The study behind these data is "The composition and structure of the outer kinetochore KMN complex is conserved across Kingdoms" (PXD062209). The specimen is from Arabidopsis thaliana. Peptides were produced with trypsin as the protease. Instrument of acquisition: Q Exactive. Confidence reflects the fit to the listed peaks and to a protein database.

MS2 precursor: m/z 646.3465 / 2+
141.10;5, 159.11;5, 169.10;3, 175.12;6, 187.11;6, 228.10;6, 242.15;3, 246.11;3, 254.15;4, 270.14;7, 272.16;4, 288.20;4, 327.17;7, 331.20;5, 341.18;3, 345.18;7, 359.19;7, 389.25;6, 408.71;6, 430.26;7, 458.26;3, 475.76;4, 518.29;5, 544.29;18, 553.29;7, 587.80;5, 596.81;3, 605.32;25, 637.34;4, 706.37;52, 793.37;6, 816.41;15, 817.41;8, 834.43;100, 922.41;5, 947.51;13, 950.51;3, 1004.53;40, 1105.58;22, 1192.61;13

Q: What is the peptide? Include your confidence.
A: VSTGIQTSETLR (prob. 0.99)

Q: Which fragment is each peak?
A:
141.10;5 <n/a>, 159.11;5 <a2+>, 169.10;3 <b2-H2O+>, 175.12;6 <y1+>, 187.11;6 <b2+>, 228.10;6 <internal-STG-H2O>, 242.15;3 <internal-IQ>, 246.11;3 <internal-STG>, 254.15;4 <internal-TGI-H2O>, 270.14;7 <b3-H2O+>, 272.16;4 <internal-TGI>, 288.20;4 <y2+>, 327.17;7 <b4-H2O+>, 331.20;5 <n/a>, 341.18;3 <n/a>, 345.18;7 <b4+>, 359.19;7 <internal-STGI>, 389.25;6 <y3+>, 408.71;6 <y7-H2O++>, 430.26;7 <a5+>, 458.26;3 <b5+>, 475.76;4 <n/a>, 518.29;5 <y4+>, 544.29;18 <y10-H2O++>, 553.29;7 <y10++>, 587.80;5 <y11-H2O++>, 596.81;3 <y11++>, 605.32;25 <y5+>, 637.34;4 <precursor-H2O++>, 706.37;52 <y6+>, 793.37;6 <n/a>, 816.41;15 <y7-H2O+>, 817.41;8 <y7-NH3+>, 834.43;100 <y7+>, 922.41;5 <n/a>, 947.51;13 <y8+>, 950.51;3 <n/a>, 1004.53;40 <y9+>, 1105.58;22 <y10+>, 1192.61;13 <y11+>

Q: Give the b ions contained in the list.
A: b2, b4 and b5.

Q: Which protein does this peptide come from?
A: Knl1 C-terminal RWD domain-containing protein (C24_LOCUS7345, A0A5S9WX27), residues 913 to 924.

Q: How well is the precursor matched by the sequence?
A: The error is +0.4 ppm, given a calculated m/z of 646.3462.

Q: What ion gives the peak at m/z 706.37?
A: The peak at m/z 706.37 is y6+: the last 6 residues (TSETLR), charge 1+.